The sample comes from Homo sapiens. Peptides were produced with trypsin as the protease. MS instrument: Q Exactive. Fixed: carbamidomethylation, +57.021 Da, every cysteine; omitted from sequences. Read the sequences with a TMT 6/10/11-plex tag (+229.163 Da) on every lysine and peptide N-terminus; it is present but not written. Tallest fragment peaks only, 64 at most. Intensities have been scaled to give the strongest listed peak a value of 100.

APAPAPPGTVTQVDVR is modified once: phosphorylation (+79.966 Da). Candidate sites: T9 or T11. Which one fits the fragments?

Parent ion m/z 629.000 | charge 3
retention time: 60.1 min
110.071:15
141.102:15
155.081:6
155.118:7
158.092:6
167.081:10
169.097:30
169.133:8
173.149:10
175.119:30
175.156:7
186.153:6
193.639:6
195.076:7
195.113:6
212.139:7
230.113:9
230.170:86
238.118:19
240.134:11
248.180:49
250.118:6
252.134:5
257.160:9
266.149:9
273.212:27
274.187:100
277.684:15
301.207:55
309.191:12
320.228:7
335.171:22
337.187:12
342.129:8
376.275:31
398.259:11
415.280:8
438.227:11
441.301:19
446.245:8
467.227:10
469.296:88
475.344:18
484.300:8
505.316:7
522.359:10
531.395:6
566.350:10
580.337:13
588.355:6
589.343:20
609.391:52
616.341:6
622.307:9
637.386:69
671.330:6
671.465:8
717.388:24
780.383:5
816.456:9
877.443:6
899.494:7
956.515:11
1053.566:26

y6 at 717.388 and y7 at 816.456: consistent with T9, not with T11. The site turns out to be T9: APAPAPPGT[Phospho]VTQVDVR.

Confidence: high, 99%
Identified fragments: int PA-CO = 141.102; int PG = 155.081; y1-NH3 = 158.092; int PA = 169.097; y1 = 175.119; y3²⁺ = 195.113; int TQ = 230.113; tag ion = 230.170; int APA = 240.134; int PPG = 252.134; y2-NH3 = 257.160; int PAP = 266.149; a1 = 273.212; y2 = 274.187; b1 = 301.207; int PAPA = 337.187; b2 = 398.259; a3 = 441.301; b3 = 469.296; b4 = 566.350; a5 = 609.391; y5 = 616.341; b5 = 637.386; y6 = 717.388; y7 = 816.456; y8-H3PO4 = 899.494; y9-H3PO4 = 956.515; y10-H3PO4 = 1053.566